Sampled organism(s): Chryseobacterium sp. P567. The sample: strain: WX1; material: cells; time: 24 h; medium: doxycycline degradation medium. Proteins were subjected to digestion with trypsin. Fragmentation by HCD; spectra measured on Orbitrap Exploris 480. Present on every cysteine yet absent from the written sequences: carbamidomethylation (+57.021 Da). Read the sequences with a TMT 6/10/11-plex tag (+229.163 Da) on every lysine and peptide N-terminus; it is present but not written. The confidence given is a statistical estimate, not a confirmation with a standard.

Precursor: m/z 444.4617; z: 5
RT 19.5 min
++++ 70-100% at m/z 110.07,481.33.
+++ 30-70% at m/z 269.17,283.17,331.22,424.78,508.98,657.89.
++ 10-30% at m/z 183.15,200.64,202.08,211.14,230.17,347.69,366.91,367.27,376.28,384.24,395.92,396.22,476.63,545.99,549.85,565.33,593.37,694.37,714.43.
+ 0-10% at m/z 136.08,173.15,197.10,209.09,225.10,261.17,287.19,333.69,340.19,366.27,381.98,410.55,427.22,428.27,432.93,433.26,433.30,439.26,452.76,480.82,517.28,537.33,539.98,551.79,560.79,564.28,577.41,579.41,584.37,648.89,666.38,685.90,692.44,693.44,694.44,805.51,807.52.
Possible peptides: {"TPHEPLESHIDKK": "99%"}
PTMs: only the fixed ones
Intensity explained: 75%
Precursor neutral mass: 2217.272 Da
Specificity: one end was not made by the enzyme
Order taken from the database: none
Fragment matches:
376.28	y1
367.27	y2²⁺
424.78	y3²⁺
481.33	y4²⁺
549.85	y5²⁺
366.91	y5³⁺
593.37	y6²⁺
395.92	y6³⁺
657.89	y7²⁺
714.43	y8²⁺
476.63	y8³⁺
508.98	y9³⁺
331.22	b1
428.27	b2
565.33	b3
283.17	b3²⁺
694.37	b4
347.69	b4²⁺
396.22	b5²⁺
452.76	b6²⁺
517.28	b7²⁺
560.79	b8²⁺
584.37	y6-H2O²⁺
648.89	y7-H2O²⁺
551.79	b8-H2O²⁺
537.33	a3
666.38	a4
183.15	int PL-CO
197.10	int SH-CO
211.14	int PL
225.10	int SH
340.19	int EPL
427.22	int PLES
564.28	int PLESH
110.07	H immonium
230.17	whole tag